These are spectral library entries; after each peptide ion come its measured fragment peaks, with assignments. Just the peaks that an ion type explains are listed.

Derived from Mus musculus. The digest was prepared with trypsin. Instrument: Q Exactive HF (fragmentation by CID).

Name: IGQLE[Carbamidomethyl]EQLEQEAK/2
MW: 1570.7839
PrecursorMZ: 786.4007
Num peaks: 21
299.174 100 b3
329.183 10 y3-H2O
347.191 11 y3
412.254 16 b4
475.246 13 y4
485.237 22 int GQLE[Carbamidomethyl]
570.326 11 a5
598.321 25 b5
604.294 58 y5
637.318 16 y10++
692.340 29 y11-H2O++
709.351 11 b6-H2O
717.377 49 y6
727.359 11 b6
845.438 48 y7
855.419 25 b7
974.484 99 y8
1160.547 89 y9
1273.632 36 y10
1401.688 48 y11
1458.708 35 y12
ID confidence: high, 90%